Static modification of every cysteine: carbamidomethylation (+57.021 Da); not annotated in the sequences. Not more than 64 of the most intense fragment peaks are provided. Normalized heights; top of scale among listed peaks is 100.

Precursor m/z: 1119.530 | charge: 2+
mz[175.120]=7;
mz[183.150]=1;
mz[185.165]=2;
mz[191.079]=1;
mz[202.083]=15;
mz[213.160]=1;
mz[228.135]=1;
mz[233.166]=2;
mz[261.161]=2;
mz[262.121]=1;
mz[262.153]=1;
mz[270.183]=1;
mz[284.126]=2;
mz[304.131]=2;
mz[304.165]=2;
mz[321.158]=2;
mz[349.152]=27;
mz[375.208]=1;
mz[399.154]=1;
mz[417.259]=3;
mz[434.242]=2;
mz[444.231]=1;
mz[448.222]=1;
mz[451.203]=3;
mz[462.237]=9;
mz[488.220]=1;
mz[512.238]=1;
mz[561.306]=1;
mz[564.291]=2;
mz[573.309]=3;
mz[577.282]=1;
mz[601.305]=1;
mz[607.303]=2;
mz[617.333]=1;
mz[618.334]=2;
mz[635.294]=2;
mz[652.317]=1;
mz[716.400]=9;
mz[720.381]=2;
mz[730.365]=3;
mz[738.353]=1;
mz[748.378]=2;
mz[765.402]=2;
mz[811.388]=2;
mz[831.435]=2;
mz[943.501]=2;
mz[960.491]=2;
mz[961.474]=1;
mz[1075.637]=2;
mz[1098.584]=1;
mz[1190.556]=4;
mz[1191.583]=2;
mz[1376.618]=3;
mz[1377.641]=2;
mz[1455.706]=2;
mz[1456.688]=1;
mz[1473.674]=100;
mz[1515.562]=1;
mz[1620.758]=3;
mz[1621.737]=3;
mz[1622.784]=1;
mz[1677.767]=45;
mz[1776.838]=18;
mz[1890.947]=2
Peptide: SNFIVGFPGETEEDVAELER [high]
Modifications: none | Formula: C98H148N24O36 | Calculated monoisotopic mass: 2237.0488 Da | Matched intensity: 83% | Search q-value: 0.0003 | Protein: Ribosomal protein uS12 methylthiotransferase RimO (rimO, A0ABY3YWY8) | Location: 344-363 | Protein's organism: Streptomyces rimosus | Measured neutral mass: 2237.045 Da
Labelled peaks: y13 (1473.67); y15 (1677.77); b3 (349.15); y16 (1776.84); b2 (202.08); b4 (462.24); y6 (716.40); y1 (175.12); y10 (1190.56); y14 (1620.76); y12 (1376.62); b15 (1621.74); a4 (434.24); y7 (831.44); b7-NH3 (748.38); b7 (765.40); b6 (618.33); int. FI-CO (233.17); int. FI (261.16); int. IV-CO (185.17); a3 (321.16); y2 (304.17); int. PGE (284.13); b5 (561.31); b6-NH3 (601.31); int. NFI (375.21); int. IV (213.16); int. IVG (270.18); y5 (617.33); b4-H2O (444.23); int. NF (262.12)

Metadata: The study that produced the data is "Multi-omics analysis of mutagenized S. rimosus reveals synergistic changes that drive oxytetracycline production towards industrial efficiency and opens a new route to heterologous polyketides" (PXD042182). In terms of species, the sample is from Streptomyces rimosus subsp. rimosus. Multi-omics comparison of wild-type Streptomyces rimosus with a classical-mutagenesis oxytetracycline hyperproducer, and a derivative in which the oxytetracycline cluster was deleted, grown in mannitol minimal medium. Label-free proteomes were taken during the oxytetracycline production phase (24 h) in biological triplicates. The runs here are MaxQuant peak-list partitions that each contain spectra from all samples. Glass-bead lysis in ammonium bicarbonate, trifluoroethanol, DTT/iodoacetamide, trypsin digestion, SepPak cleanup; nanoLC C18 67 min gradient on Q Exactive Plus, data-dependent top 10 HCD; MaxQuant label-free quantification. Sample conditions: material: cells. The digest was prepared with trypsin. Note that fragments of known charge are reported as if singly charged.